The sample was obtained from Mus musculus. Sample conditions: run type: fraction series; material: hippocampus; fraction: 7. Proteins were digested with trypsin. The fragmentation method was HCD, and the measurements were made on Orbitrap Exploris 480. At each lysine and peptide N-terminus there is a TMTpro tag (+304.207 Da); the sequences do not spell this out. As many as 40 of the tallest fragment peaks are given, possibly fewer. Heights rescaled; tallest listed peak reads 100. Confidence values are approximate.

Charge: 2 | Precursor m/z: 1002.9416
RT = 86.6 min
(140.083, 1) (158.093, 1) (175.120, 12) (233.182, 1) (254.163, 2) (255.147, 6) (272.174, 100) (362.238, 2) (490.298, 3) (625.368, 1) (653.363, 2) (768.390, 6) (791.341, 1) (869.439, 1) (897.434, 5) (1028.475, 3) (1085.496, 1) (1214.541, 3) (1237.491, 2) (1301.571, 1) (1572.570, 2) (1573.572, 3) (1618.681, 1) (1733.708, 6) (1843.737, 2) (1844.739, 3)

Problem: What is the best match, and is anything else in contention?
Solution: GQYDEMGESMADDPR (confidence 99%)

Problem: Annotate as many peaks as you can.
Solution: 158.093 -> y1-NH3; 175.120 -> y1; 254.163 -> y2-H2O; 255.147 -> y2-NH3; 272.174 -> y2; 362.238 -> b1; 490.298 -> b2; 625.368 -> a3; 653.363 -> b3; 768.390 -> b4; 791.341 -> y7; 869.439 -> a5; 897.434 -> b5; 1028.475 -> b6; 1085.496 -> b7; 1214.541 -> b8; 1237.491 -> y11; 1301.571 -> b9; 1618.681 -> b12; 1733.708 -> b13

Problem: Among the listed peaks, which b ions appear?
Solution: b1, b2, b3, b4, b5, b6, b7, b8, b9, b12 and b13.